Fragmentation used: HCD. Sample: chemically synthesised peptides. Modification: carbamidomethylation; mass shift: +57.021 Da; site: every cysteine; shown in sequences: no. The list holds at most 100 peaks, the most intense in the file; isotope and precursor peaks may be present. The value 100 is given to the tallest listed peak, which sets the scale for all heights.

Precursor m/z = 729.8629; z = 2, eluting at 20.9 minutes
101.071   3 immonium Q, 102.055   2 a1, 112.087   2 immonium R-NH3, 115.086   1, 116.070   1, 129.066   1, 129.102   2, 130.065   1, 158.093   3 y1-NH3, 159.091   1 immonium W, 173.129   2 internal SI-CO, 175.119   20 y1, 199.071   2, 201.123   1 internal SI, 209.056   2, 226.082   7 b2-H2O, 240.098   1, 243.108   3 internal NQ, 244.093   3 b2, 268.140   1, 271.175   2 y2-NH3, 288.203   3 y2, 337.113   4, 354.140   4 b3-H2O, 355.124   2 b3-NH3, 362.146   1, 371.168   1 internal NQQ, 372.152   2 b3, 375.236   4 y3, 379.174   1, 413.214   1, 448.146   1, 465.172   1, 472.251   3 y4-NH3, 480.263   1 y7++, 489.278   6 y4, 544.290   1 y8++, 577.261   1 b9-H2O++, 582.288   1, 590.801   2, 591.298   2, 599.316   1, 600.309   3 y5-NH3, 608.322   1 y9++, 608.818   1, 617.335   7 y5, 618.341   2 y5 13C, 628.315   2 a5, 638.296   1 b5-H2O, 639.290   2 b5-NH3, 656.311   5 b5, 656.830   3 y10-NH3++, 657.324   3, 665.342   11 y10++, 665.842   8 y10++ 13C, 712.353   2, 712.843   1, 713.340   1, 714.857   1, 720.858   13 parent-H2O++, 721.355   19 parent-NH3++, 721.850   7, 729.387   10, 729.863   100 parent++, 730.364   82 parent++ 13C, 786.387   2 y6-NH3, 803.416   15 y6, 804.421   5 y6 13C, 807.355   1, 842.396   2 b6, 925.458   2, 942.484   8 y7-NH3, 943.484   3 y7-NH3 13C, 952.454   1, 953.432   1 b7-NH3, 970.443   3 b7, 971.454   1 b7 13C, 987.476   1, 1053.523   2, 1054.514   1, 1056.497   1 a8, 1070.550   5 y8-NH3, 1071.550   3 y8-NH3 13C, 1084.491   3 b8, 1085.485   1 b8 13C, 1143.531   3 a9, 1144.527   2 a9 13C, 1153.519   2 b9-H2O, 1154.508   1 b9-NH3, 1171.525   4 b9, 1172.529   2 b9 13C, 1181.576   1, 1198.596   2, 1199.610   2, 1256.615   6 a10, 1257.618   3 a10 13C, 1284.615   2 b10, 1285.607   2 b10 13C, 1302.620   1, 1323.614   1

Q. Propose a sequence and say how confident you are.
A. ENQQRWQNSIR
Conf.: firm

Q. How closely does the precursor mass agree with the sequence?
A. The theoretical value, m/z 729.8635, yields a relative error of -0.8 ppm.

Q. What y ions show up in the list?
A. y1, y2, y3, y4, y5, y6, y7, y8, y9 and y10.

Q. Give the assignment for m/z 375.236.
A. The peak at m/z 375.236 comes from y3, that is, the last 3 residues (SIR), charge 1+.